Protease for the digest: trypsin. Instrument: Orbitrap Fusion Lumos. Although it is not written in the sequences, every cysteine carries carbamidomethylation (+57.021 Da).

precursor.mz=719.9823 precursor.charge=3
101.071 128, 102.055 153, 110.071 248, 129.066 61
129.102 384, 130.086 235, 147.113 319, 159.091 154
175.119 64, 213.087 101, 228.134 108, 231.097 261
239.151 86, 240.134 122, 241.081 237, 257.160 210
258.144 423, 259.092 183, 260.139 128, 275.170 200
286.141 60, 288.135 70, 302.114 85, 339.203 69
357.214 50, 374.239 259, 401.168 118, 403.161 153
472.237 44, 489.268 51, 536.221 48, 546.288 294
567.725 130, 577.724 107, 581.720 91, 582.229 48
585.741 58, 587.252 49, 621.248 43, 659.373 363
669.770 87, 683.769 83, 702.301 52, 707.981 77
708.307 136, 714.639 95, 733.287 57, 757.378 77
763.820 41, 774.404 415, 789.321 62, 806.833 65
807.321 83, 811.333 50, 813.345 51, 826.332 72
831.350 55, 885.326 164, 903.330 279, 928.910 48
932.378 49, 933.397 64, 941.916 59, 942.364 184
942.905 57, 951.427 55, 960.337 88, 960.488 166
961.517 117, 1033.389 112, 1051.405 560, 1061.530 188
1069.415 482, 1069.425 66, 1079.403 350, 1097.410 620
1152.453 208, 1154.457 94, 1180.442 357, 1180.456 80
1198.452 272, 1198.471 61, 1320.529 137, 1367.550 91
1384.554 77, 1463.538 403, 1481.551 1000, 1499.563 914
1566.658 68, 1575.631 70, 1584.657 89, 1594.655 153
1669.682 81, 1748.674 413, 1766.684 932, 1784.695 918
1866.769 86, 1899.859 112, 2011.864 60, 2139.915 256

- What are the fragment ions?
  1481.551  b12-H2O
1766.684  b15-H2O
1784.695  b15
1499.563  b12
1097.410  b9
1069.415  a9
258.144  y2-NH3
774.404  y7
129.102  y1-H2O
659.373  y6
1079.403  b9-H2O
147.113  y1
546.288  y5
903.330  b7
1198.452  b10
231.097  a2
374.239  y3
110.071  imm. H
241.081  b2-H2O
130.086  y1-NH3
257.160  y2-H2O
275.170  y2
1061.530  y9
259.092  b2
960.488  y8
885.326  b7-H2O
159.091  imm. W
403.161  TWD internal
102.055  a1
1594.655  b13-H2O
260.139  TW-CO internal
101.071  imm. Q
401.168  DIGD internal
1899.859  y16
228.134  VQ internal
960.337  b8
1866.769  b16-NH3
302.114  WD internal
683.769  b11-H2O++
1669.682  b14
1180.456  b10-H2O
757.378  y7-NH3
1384.554  b11
826.332  b14-H2O++
288.135  TW internal
806.833  b13++
933.397  b16-H2O++
2011.864  b17
286.141  DIG internal
941.916  y16-NH3++
489.268  y4
357.214  y3-NH3
472.237  y4-NH3

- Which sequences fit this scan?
  EEEEDRDGHTWDIGDVQK
Match confidence: very high

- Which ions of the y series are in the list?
  y1, y2, y3, y4, y5, y6, y7, y8, y9 and y16.

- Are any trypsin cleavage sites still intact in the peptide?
  The missed-cleavage count is 1, with no cut after R6.

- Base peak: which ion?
  That's b12-H2O at m/z 1481.551, in other words the first 12 residues (EEEEDRDGHTWD), charge 1+ after loss of water.

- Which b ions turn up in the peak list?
  b2, b7, b8, b9, b10, b11, b12, b13, b14, b15 and b17.